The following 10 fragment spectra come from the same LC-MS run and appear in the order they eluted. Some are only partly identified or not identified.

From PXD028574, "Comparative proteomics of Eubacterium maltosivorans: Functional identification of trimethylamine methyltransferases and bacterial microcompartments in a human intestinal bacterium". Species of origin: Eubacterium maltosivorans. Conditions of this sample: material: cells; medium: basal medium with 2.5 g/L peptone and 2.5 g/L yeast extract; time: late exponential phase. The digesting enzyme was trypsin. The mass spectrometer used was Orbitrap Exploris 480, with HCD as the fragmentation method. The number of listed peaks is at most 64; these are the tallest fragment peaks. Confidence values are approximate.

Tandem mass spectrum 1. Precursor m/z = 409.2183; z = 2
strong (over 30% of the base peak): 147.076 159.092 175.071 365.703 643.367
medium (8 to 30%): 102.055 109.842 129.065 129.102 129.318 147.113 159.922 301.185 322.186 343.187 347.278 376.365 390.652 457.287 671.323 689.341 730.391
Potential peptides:
- SSWRPGK [strong]
Theoretical neutral mass: 816.4242 Da
Matched peaks: 129.102 (y1-H2O+); 147.076 (a2+); 147.113 (y1+); 159.092 (immonium W); 175.071 (b2+); 301.185 (y3+); 322.186 (y5++); 343.187 (int. WR); 365.703 (y6++); 457.287 (y4+); 643.367 (y5+); 671.323 (b6+); 730.391 (y6+)

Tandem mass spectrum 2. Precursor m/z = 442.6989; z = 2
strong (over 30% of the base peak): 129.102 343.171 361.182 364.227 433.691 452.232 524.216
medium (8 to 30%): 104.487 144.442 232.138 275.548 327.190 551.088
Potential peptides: no peptide assigned

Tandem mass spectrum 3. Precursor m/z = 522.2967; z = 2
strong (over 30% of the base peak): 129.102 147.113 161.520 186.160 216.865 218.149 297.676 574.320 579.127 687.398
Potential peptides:
- NNKIAIGDAK [strong]
Theoretical neutral mass: 1042.5771 Da
Matched peaks: 129.102 (y1-H2O+); 147.113 (y1+); 218.149 (y2+); 574.320 (y6+); 687.398 (y7+)

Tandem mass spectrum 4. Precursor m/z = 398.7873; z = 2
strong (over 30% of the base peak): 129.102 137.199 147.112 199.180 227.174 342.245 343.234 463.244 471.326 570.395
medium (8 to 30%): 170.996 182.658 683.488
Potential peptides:
- LLVKPVK [strong]
Theoretical neutral mass: 795.5582 Da
Matched peaks: 129.102 (y1-H2O+); 147.112 (y1+); 199.180 (a2+); 227.174 (b2+); 342.245 (y6++); 343.234 (y3+); 471.326 (y4+); 570.395 (y5+); 683.488 (y6+)

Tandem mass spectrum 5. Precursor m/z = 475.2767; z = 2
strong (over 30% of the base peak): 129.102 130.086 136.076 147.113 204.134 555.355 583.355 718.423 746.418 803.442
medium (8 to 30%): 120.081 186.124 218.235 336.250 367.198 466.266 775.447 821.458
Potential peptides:
- IREALYGK [moderate]
Matched peaks: 129.102 (y1-H2O+); 130.086 (y1-NH3+); 136.076 (immonium Y); 147.113 (y1+); 186.124 (y2-H2O+); 204.134 (y2+); 367.198 (y3+); 583.355 (b5+); 718.423 (a6+); 746.418 (b6+); 775.447 (a7+); 803.442 (b7+)

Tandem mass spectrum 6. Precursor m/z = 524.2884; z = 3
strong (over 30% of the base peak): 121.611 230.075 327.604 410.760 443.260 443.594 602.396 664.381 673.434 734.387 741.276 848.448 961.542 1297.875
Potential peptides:
- AGDPGVLIASSEKAQK [weak]
Matched peaks: 443.260 (y13+++); 443.594 (y13+++ M+1); 664.381 (y13++); 848.448 (y8+); 961.542 (y9+)

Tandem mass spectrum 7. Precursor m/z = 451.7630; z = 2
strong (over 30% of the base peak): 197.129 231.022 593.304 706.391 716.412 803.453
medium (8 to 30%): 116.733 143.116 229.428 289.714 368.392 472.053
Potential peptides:
- VSIDEVLK [moderate]
Matched peaks: 716.412 (y6+); 803.453 (y7+)

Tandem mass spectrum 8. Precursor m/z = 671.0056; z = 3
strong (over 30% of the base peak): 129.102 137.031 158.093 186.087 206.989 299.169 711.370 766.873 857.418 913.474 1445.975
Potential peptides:
- NALYQDAHYYLIRDQK [weak]
Matched peaks: 129.102 (y1-H2O+); 158.093 (a2+); 186.087 (b2+); 299.169 (b3+); 711.370 (y11++); 766.873 (y12-NH3++); 913.474 (y14++)

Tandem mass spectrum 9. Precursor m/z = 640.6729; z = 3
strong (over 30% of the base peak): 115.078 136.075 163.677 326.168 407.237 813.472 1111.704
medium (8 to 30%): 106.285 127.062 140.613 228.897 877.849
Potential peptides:
- VYNFSAGPSALPVEVLEK [weak]
Matched peaks: 136.075 (immonium Y); 326.168 (int. PVE); 407.237 (y7++); 813.472 (y7+)

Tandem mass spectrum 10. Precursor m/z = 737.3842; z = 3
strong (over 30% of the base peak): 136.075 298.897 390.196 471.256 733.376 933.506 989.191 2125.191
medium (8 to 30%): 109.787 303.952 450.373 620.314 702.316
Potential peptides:
- QATKTELDNYITVLVMENK [weak]
Matched peaks: 136.075 (immonium Y); 390.196 (y3+); 620.314 (y5+); 933.506 (y8+)